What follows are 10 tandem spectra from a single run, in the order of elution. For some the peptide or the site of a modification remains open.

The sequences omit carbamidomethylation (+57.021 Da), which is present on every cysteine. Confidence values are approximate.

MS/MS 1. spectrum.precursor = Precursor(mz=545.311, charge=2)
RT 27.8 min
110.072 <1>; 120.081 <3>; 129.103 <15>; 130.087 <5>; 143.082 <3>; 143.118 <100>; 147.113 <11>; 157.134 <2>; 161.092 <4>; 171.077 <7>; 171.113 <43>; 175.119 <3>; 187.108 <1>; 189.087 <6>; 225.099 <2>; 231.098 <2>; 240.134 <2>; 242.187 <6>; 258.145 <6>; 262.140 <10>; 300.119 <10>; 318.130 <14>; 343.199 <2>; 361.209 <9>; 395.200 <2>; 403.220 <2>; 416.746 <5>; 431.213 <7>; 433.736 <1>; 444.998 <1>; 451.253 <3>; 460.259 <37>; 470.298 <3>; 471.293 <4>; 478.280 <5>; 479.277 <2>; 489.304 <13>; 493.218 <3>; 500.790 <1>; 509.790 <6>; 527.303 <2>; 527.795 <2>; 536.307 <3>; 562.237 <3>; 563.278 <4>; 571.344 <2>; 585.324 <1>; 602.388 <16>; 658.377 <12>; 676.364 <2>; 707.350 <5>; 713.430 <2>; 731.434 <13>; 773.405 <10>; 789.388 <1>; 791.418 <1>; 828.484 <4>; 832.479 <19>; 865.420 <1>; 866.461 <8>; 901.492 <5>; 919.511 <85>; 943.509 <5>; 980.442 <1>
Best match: AVSTEIKVDK
Conf.: 99%
Could also be: none close
PTMs: none
Marked peaks: 143.118 a2; 919.511 y8; 171.113 b2; 460.259 y8^2; 832.479 y7; 602.388 y5; 129.103 y1-18; 318.130 internal STE; 489.304 y4; 731.434 y6; 147.113 y1; 300.119 internal STE-18; 262.140 y2; 361.209 y3; 171.077 internal ST-18; 431.213 internal STEI; 242.187 internal IK; 509.790 y9^2; 258.145 b3; 189.087 internal ST; 901.492 y8-18; 416.746 y7^2; 130.087 y1-17; 943.509 b9; 471.293 y4-18; 828.484 b8; 161.092 internal ST-28; 536.307 precursor-18^2; 451.253 y8-18^2; 470.298 internal EIKV; 231.098 internal TE; 343.199 y3-18; 240.134 b3-18; 500.790 y9-18^2; 187.108 internal VS

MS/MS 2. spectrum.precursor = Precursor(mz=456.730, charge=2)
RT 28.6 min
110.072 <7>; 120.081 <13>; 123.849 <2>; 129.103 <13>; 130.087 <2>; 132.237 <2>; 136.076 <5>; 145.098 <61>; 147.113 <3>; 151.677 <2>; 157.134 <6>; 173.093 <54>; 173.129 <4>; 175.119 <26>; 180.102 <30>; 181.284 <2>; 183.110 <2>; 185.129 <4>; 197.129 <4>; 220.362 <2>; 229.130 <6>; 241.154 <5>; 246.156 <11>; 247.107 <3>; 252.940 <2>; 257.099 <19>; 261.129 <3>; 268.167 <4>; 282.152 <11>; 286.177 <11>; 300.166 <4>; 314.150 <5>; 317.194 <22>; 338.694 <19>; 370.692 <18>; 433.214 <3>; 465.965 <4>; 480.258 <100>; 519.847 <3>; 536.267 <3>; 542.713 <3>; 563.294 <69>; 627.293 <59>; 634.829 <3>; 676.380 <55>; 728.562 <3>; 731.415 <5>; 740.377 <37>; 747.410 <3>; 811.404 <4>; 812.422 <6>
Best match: TALM[Oxidation]YAAR
Conf.: 90%
Could also be: none close
PTMs: oxidation on M4
Marked peaks: 480.258 y4; 563.294 y5-64; 145.098 a2; 627.293 y5; 676.380 y6-64; 173.093 b2; 740.377 y6; 175.119 y1; 317.194 y3; 338.694 y6-64^2; 370.692 y6^2; 246.156 y2; 282.152 y5-64^2; 286.177 b3; 157.134 internal AL-28; 229.130 y2-17; 136.076 imm(Y); 314.150 y5^2; 268.167 b3-18; 185.129 internal AL; 300.166 y3-17; 433.214 b4; 261.129 internal LM[Oxidation]

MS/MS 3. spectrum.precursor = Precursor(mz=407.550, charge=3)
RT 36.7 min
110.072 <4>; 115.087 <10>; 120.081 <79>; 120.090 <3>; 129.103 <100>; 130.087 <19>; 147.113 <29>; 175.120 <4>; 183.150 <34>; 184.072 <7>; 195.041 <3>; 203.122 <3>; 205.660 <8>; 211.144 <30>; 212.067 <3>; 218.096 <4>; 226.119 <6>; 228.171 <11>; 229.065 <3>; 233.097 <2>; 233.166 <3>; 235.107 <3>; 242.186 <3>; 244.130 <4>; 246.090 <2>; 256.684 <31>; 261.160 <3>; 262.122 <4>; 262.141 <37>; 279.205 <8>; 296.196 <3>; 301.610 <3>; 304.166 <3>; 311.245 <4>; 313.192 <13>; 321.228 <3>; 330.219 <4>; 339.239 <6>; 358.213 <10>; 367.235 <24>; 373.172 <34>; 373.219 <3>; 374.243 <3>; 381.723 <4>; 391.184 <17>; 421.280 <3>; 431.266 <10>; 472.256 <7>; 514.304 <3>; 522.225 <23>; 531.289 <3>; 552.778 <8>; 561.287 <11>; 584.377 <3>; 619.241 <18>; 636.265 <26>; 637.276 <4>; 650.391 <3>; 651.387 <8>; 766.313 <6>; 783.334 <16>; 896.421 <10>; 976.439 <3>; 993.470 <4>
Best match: VKPLFNMEDK
Conf.: 99%
Could also be: none close
PTMs: none
Marked peaks: 129.103 y1-18; 120.081 imm(F); 262.141 y2; 373.172 y3-18; 211.144 b2-17; 147.113 y1; 636.265 y5; 522.225 y4; 130.087 y1-17; 619.241 y5-17; 391.184 y3; 783.334 y6; 561.287 y9^2; 228.171 b2; 358.213 internal PLF; 896.421 y7; 552.778 y9-17^2; 472.256 internal PLFN; 766.313 y6-17; 339.239 internal KPL; 244.130 y2-18; 993.470 y8; 218.096 internal NM-28; 976.439 y8-17; 421.280 b4-17; 233.166 internal LF-28; 261.160 internal LF; 246.090 internal NM

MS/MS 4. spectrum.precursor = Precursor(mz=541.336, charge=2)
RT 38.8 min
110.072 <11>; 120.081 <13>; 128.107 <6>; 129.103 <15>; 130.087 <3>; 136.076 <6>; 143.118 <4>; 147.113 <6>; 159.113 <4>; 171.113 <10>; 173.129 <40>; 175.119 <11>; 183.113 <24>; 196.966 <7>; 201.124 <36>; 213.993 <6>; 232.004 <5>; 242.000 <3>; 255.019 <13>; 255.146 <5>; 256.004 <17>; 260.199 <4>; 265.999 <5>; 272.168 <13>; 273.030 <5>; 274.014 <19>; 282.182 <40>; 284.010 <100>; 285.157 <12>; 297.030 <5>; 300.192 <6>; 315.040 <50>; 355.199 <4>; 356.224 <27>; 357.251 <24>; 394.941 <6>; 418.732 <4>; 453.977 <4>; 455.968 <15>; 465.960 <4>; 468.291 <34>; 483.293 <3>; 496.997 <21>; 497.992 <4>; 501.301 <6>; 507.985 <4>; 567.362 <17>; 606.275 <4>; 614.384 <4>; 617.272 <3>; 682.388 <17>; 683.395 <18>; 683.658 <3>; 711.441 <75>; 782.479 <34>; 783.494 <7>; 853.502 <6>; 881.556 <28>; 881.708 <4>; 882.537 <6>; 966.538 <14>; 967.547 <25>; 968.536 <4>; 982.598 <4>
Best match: VTVAPLGSPLK
Conf.: 99%
Could also be: none close
PTMs: none
Marked peaks: 711.441 y7; 282.182 b3-18; 173.129 a2; 201.124 b2; 782.479 y8; 881.556 y9; 356.224 y7^2; 357.251 y3; 183.113 b2-18; 129.103 y1-18; 501.301 y5; 300.192 b3; 147.113 y1; 614.384 y6; 982.598 y10; 355.199 internal PLGS; 260.199 y2; 130.087 y1-17; 483.293 y5-18

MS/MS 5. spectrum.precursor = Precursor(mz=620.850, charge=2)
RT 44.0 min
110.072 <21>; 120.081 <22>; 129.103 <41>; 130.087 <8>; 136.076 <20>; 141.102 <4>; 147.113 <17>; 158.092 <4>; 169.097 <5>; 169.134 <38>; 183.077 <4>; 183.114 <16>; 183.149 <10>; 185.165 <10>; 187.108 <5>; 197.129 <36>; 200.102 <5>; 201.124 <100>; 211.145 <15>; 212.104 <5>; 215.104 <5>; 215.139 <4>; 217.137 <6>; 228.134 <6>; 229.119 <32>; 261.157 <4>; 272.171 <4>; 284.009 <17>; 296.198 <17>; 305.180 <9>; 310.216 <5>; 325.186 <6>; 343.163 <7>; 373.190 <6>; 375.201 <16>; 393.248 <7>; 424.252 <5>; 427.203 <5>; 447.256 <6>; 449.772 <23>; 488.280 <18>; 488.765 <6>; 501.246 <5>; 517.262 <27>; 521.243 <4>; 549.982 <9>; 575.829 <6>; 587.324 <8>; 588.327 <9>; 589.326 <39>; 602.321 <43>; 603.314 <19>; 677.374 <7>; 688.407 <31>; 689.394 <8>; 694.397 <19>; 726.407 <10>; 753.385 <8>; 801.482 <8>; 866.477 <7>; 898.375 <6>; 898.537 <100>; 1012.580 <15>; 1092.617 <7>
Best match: DLNPLVTLGGNK
Conf.: 99%
Could also be: none close
PTMs: none
Marked peaks: 898.537 y9; 201.124 a2; 129.103 y1-18; 589.326 y6; 197.129 internal TL-18; 229.119 b2; 688.407 y7; 449.772 y9^2; 488.280 y5; 147.113 y1; 375.201 y4; 1012.580 y10; 211.145 internal PL; 183.149 internal PL-28; 801.482 y8; 130.087 y1-17; 343.163 b3; 228.134 internal LN; 325.186 internal LNP; 212.104 internal NP; 310.216 internal PLV; 215.139 internal TL; 261.157 y2
Another precursor seems to contribute: IMQVIHPDGTK, 2+, precursor 619.83. Ions: 305.180 y3; 373.190 b3; 517.262 y5; 866.477 y8

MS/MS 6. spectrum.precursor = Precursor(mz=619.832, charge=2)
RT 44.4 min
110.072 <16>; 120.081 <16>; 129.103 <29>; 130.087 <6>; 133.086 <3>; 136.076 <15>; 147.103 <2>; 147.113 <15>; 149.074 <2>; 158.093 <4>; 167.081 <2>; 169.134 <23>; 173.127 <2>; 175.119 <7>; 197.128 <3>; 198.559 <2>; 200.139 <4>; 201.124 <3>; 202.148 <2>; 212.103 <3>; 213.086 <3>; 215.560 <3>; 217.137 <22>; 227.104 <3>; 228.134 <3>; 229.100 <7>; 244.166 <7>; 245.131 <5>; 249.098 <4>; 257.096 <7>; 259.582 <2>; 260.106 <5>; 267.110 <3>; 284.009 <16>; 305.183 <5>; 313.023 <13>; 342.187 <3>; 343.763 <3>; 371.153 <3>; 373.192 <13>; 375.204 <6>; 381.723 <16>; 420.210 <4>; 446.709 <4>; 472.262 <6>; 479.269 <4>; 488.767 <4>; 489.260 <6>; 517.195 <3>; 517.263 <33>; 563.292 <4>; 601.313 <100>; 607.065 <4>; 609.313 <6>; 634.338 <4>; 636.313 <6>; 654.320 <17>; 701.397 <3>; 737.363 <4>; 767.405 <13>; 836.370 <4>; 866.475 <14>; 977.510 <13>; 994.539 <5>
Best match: IMQVIHPDGTK
Conf.: 99%
Could also be: none close
PTMs: none
Marked peaks: 517.263 y5; 129.103 y1-18; 217.137 a2; 654.320 y6; 110.072 imm(H); 147.113 y1; 866.475 y8; 373.192 b3; 977.510 y9-17; 767.405 y7; 472.262 b4; 375.204 y7-18^2; 130.087 y1-17; 636.313 y6-18; 489.260 y9-17^2; 994.539 y9; 245.131 b2; 305.183 y3; 420.210 y4; 563.292 y10^2; 488.767 y9-18^2

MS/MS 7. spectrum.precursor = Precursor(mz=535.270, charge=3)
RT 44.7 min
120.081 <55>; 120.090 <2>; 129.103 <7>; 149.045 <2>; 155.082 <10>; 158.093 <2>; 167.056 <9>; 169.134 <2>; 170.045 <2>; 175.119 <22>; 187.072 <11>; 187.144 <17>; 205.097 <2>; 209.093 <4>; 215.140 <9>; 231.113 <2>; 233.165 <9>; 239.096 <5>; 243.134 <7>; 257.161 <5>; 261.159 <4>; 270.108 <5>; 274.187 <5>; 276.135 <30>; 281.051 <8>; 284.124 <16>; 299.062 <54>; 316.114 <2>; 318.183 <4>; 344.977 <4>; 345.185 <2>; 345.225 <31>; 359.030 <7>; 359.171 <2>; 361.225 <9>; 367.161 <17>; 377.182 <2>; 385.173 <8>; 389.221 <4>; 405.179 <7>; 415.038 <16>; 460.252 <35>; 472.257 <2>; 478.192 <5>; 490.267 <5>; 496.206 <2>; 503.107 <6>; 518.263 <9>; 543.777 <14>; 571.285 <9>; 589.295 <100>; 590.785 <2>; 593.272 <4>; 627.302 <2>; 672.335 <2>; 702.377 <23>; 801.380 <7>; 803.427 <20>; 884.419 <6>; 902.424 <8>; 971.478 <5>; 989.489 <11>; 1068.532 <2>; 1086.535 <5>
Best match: AGFIEPGETIEDAVR
Conf.: 99%
Could also be: none close
PTMs: none
Marked peaks: 589.295 y5; 120.081 imm(F); 460.252 y4; 345.225 y3; 276.135 b3; 702.377 y6; 175.119 y1; 803.427 y7; 187.144 internal TI-28; 284.124 internal EPG; 543.777 y10^2; 989.489 y9; 187.072 internal GE; 155.082 internal PG; 215.140 internal TI; 361.225 a4; 233.165 internal FI-28; 571.285 y5-18; 518.263 b5; 385.173 internal PGET; 902.424 b9; 243.134 internal IE; 801.380 b8; 884.419 b9-18; 274.187 y2; 971.478 y9-18; 1086.535 y10; 257.161 y2-17; 490.267 a5; 261.159 internal FI; 318.183 internal GFI; 389.221 b4; 158.093 y1-17; 1068.532 y10-18; 205.097 internal GF; 672.335 b7; 627.302 internal PGETIE; 316.114 internal EDA

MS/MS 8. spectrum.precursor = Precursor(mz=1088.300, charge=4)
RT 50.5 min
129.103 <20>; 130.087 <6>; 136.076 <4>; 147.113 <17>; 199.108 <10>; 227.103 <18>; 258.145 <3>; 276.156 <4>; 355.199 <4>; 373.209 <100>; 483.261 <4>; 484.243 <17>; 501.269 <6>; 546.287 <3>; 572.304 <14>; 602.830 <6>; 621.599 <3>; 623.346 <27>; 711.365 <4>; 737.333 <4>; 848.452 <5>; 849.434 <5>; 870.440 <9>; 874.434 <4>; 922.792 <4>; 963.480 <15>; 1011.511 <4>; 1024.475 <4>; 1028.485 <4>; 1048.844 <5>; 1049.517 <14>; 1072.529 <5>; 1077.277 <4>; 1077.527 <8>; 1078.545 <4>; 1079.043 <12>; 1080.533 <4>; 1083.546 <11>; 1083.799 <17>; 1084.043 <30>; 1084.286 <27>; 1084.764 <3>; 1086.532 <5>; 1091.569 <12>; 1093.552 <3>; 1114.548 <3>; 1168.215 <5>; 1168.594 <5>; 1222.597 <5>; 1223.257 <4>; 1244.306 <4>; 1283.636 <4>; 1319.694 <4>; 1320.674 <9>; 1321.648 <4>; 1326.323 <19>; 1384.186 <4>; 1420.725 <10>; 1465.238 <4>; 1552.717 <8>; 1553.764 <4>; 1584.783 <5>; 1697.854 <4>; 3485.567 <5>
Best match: [Carbamyl]-N[Deamidated]PLVTLGGNKESFQQPEVRLCQLNYTDIKDYLAQPEK
Conf.: 25%
Could also be: [Carbamyl]-NPLVTLGGN[Deamidated]KESFQQPEVRLCQLNYTDIKDYLAQPEK - 20%; [Carbamyl]-NPLVTLGGNKESFQQPEVRLCQLNYTDIKDYLAQPEK via the M+1 peak - 15%; [Carbamyl]-NPLVTLGGNKESFQ[Deamidated]QPEVRLCQLNYTDIKDYLAQPEK - 10%
Marked peaks (top candidate): 373.209 y3; 1084.043 precursor-17^4; 1084.286 precursor-17^4 13C; 129.103 y1-18; 227.103 internal PE; 1083.799 precursor-18^4; 484.243 y4-17; 147.113 y1; 963.480 y8; 1049.517 b27^3; 572.304 y5; 1091.569 y9; 1420.725 y12; 199.108 internal PE-28; 130.087 y1-17; 602.830 y10^2; 501.269 y4; 849.434 y14^2; 1222.597 b31^3; 848.452 y7; 1697.854 y14; 1384.186 b24^2; 276.156 y2; 136.076 imm(Y); 1319.694 y11; 355.199 y3-18; 483.261 y4-18; 258.145 y2-18; 546.287 y9^2

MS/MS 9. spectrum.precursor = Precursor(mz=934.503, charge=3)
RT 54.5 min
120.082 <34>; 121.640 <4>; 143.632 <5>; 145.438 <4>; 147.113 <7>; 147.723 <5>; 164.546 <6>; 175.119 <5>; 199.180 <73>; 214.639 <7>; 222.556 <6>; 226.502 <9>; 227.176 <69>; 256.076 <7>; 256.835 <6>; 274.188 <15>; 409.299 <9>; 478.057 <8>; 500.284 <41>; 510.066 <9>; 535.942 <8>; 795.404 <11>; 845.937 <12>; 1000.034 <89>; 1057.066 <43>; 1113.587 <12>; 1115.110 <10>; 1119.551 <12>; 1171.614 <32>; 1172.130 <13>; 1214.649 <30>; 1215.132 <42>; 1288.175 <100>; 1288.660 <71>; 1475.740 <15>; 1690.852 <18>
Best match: ILFSDLNPLVTLGGNKESFQQPEVR
Conf.: 90%
Could also be: none close
PTMs: none
Marked peaks: 1288.175 y23^2; 1000.034 y18^2; 199.180 a2; 227.176 b2; 1057.066 y19^2; 500.284 y4; 120.082 imm(F); 1214.649 y22^2; 1475.740 y13; 274.188 y2; 1119.551 y9; 1113.587 y20^2; 175.119 y1

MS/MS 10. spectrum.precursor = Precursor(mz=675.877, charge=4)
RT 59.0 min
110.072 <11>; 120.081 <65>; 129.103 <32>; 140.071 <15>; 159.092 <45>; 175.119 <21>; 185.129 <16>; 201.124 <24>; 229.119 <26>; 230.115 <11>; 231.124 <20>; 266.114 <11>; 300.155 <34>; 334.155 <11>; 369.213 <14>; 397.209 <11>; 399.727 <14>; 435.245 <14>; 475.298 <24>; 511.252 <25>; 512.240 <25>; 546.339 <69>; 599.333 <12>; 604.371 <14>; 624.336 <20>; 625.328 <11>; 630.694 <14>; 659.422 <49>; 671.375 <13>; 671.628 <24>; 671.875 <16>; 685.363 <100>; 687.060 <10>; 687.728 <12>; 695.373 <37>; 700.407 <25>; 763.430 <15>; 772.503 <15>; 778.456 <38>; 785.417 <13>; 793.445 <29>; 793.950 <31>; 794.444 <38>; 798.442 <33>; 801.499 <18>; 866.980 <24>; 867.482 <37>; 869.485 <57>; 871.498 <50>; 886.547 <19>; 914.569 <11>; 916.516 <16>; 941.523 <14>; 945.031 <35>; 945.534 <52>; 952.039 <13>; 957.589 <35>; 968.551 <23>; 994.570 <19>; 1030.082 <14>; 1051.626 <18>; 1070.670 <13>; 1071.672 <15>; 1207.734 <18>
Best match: RQTALDIAVFWGYKHIANLLATAK
Conf.: 90%
Could also be: none close
PTMs: none
Marked peaks: 685.363 b6; 120.081 imm(F); 869.485 b8; 159.092 imm(W); 867.482 y15^2 13C; 300.155 internal ALD; 798.442 b7; 129.103 y1-18; 793.950 y14^2 13C; 793.445 y14^2; 700.407 y13^2; 866.980 y15^2; 671.628 precursor-17^4; 201.124 y2-17; 968.551 b9; 1051.626 y10; 916.516 y16^2; 671.875 precursor-17^4 13C; 399.727 b7^2; 435.245 b8^2; 952.039 y17^2; 671.375 precursor-18^4; 110.072 imm(H); 914.569 y9

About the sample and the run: The specimen is from Homo sapiens. Acquired with HCD fragmentation.